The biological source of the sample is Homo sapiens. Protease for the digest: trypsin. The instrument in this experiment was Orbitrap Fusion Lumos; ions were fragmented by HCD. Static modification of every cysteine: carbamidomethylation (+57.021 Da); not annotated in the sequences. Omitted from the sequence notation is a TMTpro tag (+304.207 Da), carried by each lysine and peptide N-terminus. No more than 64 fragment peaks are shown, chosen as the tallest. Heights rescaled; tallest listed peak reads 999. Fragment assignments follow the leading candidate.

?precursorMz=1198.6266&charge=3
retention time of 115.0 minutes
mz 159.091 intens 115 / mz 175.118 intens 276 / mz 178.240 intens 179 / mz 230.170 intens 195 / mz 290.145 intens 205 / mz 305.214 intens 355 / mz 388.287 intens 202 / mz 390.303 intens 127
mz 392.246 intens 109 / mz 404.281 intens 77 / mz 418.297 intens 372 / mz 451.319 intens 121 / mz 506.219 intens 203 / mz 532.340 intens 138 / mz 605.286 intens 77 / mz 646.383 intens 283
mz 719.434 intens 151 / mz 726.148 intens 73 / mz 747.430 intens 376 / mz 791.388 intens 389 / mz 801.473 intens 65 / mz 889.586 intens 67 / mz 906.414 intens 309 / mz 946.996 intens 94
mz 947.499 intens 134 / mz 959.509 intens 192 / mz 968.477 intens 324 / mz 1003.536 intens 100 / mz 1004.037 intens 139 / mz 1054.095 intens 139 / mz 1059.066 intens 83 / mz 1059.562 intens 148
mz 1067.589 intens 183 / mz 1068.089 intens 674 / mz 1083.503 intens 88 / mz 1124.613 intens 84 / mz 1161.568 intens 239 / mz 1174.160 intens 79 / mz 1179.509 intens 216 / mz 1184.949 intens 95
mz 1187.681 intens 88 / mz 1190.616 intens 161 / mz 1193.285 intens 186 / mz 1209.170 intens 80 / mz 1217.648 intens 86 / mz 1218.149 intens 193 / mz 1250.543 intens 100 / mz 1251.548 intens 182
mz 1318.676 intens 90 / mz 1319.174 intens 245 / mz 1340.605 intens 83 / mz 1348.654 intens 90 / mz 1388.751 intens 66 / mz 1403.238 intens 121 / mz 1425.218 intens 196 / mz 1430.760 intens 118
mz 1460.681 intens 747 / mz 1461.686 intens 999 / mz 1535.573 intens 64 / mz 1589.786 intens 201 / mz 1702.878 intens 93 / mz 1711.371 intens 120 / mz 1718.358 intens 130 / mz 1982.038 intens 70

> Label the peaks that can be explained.
159.091 (imm(W)), 175.118 (y1), 290.145 (y2), 305.214 (intact tag), 390.303 (a1), 418.297 (b1), 506.219 (y4), 532.340 (b2), 605.286 (y5), 646.383 (b3), 719.434 (a4), 747.430 (b4), 791.388 (y7), 906.414 (y8), 946.996 (y15^2), 947.499 (y15^2+i), 959.509 (b6), 1003.536 (y16^2), 1004.037 (y16^2+i), 1067.589 (b13^2), 1161.568 (b8), 1179.509 (y11), 1250.543 (y12), 1460.681 (y14), 1461.686 (y14+i)

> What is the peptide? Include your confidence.
LNNTPDSDWLQLKPLAGTDDSVVSEDR, probability 99%

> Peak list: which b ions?
b1, b2, b3, b4, b6, b8 and b13.

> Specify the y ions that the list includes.
y1, y2, y4, y5, y7, y8, y11, y12, y14, y15 and y16.